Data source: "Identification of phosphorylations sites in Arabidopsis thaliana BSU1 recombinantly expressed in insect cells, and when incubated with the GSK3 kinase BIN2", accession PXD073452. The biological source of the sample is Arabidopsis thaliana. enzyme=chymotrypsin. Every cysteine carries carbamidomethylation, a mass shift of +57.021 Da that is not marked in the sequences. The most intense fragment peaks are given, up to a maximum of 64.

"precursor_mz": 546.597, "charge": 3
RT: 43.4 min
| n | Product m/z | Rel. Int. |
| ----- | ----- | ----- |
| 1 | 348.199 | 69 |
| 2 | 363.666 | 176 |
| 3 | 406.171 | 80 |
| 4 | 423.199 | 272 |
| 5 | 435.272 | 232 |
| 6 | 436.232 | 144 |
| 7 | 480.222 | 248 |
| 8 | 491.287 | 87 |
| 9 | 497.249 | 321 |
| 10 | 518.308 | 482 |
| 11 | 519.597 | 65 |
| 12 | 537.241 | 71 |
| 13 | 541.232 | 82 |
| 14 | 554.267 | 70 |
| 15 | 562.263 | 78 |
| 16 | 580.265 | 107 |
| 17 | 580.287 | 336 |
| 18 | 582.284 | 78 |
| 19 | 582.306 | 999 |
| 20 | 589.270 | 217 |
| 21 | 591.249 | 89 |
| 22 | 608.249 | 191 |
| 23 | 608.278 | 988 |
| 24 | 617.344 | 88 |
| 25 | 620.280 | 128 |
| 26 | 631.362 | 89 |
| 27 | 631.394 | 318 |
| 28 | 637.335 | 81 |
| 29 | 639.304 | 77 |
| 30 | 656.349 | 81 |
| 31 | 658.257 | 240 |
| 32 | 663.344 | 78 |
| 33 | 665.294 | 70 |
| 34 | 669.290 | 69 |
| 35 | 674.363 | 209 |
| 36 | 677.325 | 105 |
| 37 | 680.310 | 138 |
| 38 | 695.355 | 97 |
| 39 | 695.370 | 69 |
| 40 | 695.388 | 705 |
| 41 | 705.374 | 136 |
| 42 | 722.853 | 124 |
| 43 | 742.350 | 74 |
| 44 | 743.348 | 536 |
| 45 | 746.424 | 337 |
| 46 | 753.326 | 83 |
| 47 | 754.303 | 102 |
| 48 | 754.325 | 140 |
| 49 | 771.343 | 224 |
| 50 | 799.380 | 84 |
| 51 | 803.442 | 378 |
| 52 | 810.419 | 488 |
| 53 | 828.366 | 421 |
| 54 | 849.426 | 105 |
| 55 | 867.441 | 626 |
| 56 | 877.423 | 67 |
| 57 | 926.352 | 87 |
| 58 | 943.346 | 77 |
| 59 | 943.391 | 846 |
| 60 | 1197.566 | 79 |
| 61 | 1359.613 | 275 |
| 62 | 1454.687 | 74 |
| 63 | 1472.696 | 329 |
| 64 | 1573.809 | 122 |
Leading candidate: GDIHGQYGDLM(+15.99)RLF (prob. 0.99)
Modified residues: oxidation on M11 | Molecular formula: C72H108N20O22S | Calculated mass: 1636.7668 Da | Intensity explained: 71% | Residues whose order the peaks leave open: G1-H4
Marked peaks: {"348.199": "y5++", "406.171": "b8-NH3++", "423.199": "b4+", "435.272": "y3+", "436.232": "int. IHGQ", "480.222": "b5+", "518.308": "y4-CH4SO+", "580.287": "a6+", "582.306": "y4+", "591.249": "b6-NH3+", "608.278": "b6+", "631.394": "y5-CH4SO+", "680.310": "b12++", "695.388": "y5+", "743.348": "a7+", "746.424": "y6-CH4SO+", "753.326": "b7-H2O+", "771.343": "b7+", "803.442": "y7-CH4SO+", "810.419": "y6+", "828.366": "b8+", "849.426": "y7-H2O+", "867.441": "y7+", "943.391": "b9+", "1197.566": "y10-H2O+", "1359.613": "b12+", "1454.687": "b13-H2O+", "1472.696": "b13+"}